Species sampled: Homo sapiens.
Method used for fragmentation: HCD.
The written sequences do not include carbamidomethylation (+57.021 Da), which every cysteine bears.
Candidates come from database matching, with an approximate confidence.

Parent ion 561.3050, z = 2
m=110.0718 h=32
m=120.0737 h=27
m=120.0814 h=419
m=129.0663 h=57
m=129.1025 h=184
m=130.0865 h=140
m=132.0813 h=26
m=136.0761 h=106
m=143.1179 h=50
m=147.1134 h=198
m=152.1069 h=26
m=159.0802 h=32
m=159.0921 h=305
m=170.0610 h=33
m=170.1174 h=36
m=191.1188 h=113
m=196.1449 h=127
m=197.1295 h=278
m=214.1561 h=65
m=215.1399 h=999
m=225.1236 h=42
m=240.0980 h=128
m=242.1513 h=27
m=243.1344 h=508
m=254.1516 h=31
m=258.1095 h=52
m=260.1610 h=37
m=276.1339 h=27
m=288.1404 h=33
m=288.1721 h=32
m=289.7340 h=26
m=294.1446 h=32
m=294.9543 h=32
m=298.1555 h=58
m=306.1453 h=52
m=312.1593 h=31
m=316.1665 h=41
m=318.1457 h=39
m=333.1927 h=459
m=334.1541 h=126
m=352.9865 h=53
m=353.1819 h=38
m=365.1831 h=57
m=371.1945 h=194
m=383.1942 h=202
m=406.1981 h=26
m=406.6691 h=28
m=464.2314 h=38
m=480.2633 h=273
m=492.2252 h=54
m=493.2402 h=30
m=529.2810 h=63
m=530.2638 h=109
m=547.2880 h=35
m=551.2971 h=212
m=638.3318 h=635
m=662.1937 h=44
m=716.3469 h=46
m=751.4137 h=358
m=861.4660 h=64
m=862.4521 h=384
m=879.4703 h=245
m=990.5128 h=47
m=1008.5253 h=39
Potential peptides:
  LEQISAFWK (confidence 99%)
Mods: none; Calculated monoisotopic mass: 1120.5917 Da; Mass error: +3.3 ppm; Matched intensity: 75%; Organism: Homo sapiens; Measured neutral mass: 1120.595 Da; Order not fixed by the main ion series: none
Ions assigned: 215.1399 (a2); 638.3318 (y5); 243.1344 (b2); 333.1927 (y2); 120.0814 (F immonium); 862.4521 (y7-NH3); 751.4137 (y6); 159.0921 (W immonium); 480.2633 (y3); 879.4703 (y7); 551.2971 (y4); 147.1134 (y1); 371.1945 (b3); 129.1025 (y1-H2O); 130.0865 (y1-NH3); 240.0980 (internal EQ-H2O); 334.1541 (internal FW); 214.1561 (internal QI-CO); 861.4660 (y7-H2O); 492.2252 (internal SAFW); 258.1095 (internal EQ); 306.1453 (internal SAF); 990.5128 (y8-H2O); 225.1236 (b2-H2O); 316.1665 (y2-NH3); 1008.5253 (y8); 353.1819 (b3-H2O); 242.1513 (internal QI)